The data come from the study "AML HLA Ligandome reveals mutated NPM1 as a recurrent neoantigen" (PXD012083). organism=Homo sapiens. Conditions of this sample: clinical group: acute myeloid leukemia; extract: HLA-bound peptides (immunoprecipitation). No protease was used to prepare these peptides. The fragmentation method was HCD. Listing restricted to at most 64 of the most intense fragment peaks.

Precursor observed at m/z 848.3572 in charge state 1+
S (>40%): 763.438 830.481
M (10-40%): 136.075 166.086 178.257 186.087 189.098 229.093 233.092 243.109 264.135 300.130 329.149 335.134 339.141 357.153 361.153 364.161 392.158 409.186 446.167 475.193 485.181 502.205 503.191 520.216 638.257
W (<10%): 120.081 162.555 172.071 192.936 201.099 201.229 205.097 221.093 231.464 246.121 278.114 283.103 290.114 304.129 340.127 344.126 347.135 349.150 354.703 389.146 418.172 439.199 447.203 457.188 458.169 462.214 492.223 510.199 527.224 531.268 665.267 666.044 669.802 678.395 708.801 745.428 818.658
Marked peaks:
* 166.086 = y1+ +F
* 329.149 = y2+ +Y
* 221.093 = b2+ +YG
* 278.114 = b3+ +G
* 335.134 = b4+ +G
* 392.158 = b5+ +G
* 520.216 = b6+ +Q
* 439.199 = y3-H2O+
* 502.205 = b6-H2O+
* 503.191 = b6-NH3+
* 665.267 = b7-H2O+
* 364.161 = a5+
* 492.223 = a6+
* 120.081 = Imm-F
* 136.075 = Imm-Y
Top candidate: YGGGGQYF, 99%
Modifications: none | Elemental formula: C40H49N9O12 | Matched intensity: 23% | Backbone bonds with an ion: 6 of 7 | Precursor neutral mass: 847.350 Da